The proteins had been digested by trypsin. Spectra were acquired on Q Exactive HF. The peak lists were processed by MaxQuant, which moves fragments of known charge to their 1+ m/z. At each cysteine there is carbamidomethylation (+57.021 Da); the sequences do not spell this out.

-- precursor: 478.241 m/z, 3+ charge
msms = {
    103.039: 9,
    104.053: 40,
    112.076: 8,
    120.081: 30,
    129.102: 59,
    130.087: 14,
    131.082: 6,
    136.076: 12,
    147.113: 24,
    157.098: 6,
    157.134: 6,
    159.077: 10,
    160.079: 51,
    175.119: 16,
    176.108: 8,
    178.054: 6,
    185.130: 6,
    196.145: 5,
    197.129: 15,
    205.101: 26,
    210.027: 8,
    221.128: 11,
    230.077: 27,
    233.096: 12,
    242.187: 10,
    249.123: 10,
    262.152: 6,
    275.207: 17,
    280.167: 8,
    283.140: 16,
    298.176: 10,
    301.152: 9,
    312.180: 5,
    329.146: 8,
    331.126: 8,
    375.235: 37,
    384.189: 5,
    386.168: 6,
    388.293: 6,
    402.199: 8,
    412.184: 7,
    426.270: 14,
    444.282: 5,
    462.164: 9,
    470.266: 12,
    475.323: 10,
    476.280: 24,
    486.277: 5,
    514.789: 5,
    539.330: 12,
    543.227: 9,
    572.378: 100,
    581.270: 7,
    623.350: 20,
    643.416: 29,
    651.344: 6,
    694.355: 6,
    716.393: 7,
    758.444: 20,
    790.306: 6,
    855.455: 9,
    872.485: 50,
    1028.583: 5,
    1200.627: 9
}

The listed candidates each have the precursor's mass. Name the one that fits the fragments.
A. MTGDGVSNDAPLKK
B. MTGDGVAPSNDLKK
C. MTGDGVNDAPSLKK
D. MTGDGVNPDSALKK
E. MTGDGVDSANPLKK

Which one? C, MTGDGVNDAPSLKK. In terms of matched b and y ions, the counts are 11 for A, 11 for B, 16 for C, 12 for D and 11 for E.

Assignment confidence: very high
Matched peaks:
| m/z | ion |
|---|---|
| 104.053 | imm M |
| 129.102 | y1-H2O |
| 130.087 | y1-NH3 |
| 131.082 | int. TG-CO |
| 147.113 | y1 |
| 157.098 | int. GV |
| 159.077 | int. TG |
| 205.101 | a2 |
| 230.077 | int. ND |
| 233.096 | b2 |
| 242.187 | int. LK |
| 275.207 | y2 |
| 280.167 | int. PSL-H2O |
| 298.176 | int. PSL |
| 329.146 | int. VND |
| 331.126 | int. TGDG |
| 386.168 | int. DGVN |
| 388.293 | y3 |
| 426.270 | int. PSLK |
| 462.164 | b5 |
| 475.323 | y4 |
| 486.277 | y9^2+ |
| 514.789 | y10^2+ |
| 543.227 | b6-H2O |
| 572.378 | y5 |
| 643.416 | y6 |
| 651.344 | y13^2+ |
| 758.444 | y7 |
| 790.306 | b8 |
| 855.455 | y8-NH3 |
| 872.485 | y8 |
| 1028.583 | y10 |
| 1200.627 | y12 |